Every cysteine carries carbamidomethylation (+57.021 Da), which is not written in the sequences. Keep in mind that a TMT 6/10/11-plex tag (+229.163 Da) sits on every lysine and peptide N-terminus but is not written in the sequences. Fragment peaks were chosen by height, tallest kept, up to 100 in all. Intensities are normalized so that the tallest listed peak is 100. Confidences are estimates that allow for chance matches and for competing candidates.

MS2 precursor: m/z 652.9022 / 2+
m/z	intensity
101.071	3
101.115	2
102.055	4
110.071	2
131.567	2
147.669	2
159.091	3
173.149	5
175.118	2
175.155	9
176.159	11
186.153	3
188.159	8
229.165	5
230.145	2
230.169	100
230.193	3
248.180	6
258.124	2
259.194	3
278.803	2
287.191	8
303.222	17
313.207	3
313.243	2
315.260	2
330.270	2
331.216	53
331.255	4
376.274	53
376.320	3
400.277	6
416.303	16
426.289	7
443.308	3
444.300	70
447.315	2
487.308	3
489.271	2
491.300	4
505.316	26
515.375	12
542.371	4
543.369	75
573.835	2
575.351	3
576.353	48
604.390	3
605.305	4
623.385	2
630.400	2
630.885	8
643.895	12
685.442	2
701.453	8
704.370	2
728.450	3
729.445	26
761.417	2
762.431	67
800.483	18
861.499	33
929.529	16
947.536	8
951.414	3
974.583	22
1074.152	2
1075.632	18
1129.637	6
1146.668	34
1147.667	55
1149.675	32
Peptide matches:
1. TLVWAEK - confident, 99%
PTMs: only the fixed ones; Molecular formula: C56[13C]8H103N11[15N]2O15; Precursor error: -0.6 ppm; Share of listed intensity explained: 69%; Bond coverage: 6 of 6; Observed mass: 1303.790 Da; Order taken from the database: none
What each peak is:
m/z 102.055: E immonium
m/z 159.091: W immonium
m/z 230.169: intact tag
m/z 258.124: int. WA
m/z 303.222: a1
m/z 331.216: b1
m/z 376.274: y1
m/z 416.303: a2
m/z 426.289: b2-H2O
m/z 444.300: b2
m/z 487.308: y2-H2O
m/z 505.316: y2
m/z 515.375: a3
m/z 543.369: b3
m/z 576.353: y3
m/z 643.895: precursor-H2O 2+
m/z 701.453: a4
m/z 729.445: b4
m/z 762.431: y4
m/z 800.483: b5
m/z 861.499: y5
m/z 929.529: b6
m/z 974.583: y6

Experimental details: Derived from Gallus gallus. The sample: strain: specific-pathogen-free chicken; material: bursa of Fabricius; fraction: 8. Proteolysis was carried out with trypsin. Note that the data were acquired on Q Exactive Plus with HCD fragmentation.